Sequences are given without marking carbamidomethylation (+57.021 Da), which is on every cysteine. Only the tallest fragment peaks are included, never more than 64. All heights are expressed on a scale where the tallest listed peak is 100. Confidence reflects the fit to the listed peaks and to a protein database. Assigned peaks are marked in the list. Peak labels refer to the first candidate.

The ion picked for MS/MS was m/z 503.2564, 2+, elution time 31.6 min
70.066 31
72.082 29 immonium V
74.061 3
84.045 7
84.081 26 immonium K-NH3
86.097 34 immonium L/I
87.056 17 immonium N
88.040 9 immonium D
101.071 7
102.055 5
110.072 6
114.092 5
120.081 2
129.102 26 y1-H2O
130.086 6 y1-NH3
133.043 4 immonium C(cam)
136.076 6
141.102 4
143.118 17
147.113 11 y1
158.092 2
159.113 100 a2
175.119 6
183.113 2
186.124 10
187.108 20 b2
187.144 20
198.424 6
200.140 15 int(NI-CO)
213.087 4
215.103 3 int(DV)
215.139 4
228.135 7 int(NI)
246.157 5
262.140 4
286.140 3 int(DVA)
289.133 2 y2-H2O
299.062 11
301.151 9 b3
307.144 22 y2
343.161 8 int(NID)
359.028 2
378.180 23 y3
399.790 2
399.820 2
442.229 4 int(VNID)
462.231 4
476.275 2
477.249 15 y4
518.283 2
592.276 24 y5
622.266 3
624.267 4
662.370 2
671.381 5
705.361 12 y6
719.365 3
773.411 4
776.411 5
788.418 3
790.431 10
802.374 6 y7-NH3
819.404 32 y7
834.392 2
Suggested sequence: SVNIDVACK
How sure: secure
Not ruled out: -
Theoretical neutral mass: 1004.4961 Da | Mass error: +2.2 ppm | Share of listed intensity explained: 68% | Cleavages seen: 7 of 8 | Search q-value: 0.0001 | Residues whose order the peaks leave open: S1-V2

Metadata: This sample is of Schistosoma mansoni origin. Experimental condition: material: esophageal fragment; time: adult, 45 days after mouse infection. Proteolysis was carried out with trypsin.